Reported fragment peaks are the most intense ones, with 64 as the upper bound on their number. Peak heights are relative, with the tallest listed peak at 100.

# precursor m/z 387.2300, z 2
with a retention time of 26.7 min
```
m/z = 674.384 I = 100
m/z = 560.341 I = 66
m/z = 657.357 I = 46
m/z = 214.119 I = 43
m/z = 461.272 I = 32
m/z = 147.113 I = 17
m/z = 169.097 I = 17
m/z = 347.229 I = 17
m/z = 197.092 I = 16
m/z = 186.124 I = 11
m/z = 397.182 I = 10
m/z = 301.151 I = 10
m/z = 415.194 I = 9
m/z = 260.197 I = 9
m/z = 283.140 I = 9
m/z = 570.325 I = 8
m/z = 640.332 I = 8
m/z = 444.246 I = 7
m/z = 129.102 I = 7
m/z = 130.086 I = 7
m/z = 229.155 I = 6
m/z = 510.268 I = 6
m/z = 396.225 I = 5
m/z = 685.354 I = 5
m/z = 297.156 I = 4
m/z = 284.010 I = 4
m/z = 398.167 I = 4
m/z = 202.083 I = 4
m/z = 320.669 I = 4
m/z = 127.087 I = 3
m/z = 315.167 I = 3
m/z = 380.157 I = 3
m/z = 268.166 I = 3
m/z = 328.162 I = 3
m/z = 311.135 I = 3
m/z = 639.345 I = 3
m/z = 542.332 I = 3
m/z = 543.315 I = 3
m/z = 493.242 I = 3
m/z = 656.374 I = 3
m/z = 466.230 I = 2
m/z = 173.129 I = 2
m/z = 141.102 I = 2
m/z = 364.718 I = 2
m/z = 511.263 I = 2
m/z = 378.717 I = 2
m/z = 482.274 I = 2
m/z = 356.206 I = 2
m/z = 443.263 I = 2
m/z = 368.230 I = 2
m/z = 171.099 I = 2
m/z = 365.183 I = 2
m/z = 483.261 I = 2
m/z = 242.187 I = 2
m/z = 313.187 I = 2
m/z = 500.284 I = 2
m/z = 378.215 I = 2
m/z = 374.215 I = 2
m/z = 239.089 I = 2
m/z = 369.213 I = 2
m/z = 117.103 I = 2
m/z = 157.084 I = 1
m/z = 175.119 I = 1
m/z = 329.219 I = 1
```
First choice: VNVNSIK
Certainty: 99%
Lower-ranked matches: none
Modified residues: none; Elemental formula: C33H60N10O11; Calculated mass: 772.4443 Da; Explained intensity: 77%; Cleavages seen: 6 of 6; From protein: 2-hydroxyacyl-CoA lyase 1 (HACL1, Q9UJ83); Species: Homo sapiens
Marked peaks:
129.10  y1-H2O
130.09  y1-NH3
147.11  y1
186.12  a2
197.09  b2-NH3
202.08  internal NS
214.12  b2
242.19  y2-H2O
260.20  y2
283.14  internal VNS-H2O
297.16  internal NSI-H2O
301.15  internal VNS
313.19  b3
315.17  internal NSI
328.16  internal NVN
329.22  y3-H2O
347.23  y3
378.72  precursor-NH3 2+
415.19  internal NVNS
443.26  y4-H2O
444.25  y4-NH3
461.27  y4
542.33  y5-H2O
543.32  y5-NH3
560.34  y5
656.37  y6-H2O
657.36  y6-NH3
674.38  y6

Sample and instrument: Taxon: Homo sapiens. Precursors were fragmented using HCD.